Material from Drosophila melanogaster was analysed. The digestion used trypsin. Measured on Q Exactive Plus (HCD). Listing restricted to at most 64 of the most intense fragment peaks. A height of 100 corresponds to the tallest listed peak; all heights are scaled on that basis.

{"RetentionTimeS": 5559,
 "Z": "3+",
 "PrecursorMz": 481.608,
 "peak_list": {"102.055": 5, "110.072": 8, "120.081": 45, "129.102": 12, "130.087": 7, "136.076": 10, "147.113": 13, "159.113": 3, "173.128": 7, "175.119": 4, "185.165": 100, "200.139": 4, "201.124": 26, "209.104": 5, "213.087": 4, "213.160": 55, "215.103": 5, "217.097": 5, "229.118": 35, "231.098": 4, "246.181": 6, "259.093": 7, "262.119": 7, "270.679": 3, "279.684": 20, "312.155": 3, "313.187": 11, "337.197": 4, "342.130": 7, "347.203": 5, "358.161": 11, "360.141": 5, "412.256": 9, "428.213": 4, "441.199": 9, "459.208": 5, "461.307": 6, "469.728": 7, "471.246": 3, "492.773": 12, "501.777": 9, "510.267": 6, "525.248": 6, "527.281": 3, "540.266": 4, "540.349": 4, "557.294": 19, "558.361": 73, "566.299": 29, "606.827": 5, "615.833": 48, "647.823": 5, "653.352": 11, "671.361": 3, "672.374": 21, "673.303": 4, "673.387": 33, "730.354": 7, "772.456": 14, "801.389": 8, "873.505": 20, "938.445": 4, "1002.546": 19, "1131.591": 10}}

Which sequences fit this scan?
#1 VLVEETVDPSKVK [near certain, 99%]

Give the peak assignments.
a2 (185.17), y5 (558.36), b2 (213.16), y11^2 (615.83), int(VE) (229.12), y6 (673.39), y10^2 (566.30), int(TV) (201.12), y12^2 (672.37), y5^2 (279.68), y8 (873.51), y10-H2O^2 (557.29), y9 (1002.55), y7 (772.46), y1 (147.11), y1-H2O (129.10), y9-H2O^2 (492.77), b6-H2O (653.35), int(VEE) (358.16), int(PSK) (313.19), y10 (1131.59), int(PSKV) (412.26), y9^2 (501.78), int(EE) (259.09), y1-NH3 (130.09), int(TV-CO) (173.13), int(EET-H2O) (342.13), y4 (461.31), y2 (246.18), int(VD) (215.10), int(EET) (360.14), int(VEET) (459.21), y11-H2O^2 (606.83), Imm-E (102.06), int(DP) (213.09), y6^2 (337.20), y5-H2O (540.35), int(ET) (231.10), int(DPSK) (428.21), int(LVEE) (471.25), b6 (671.36), y5-H2O^2 (270.68), int(VDP) (312.16)

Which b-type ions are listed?
b2 and b6.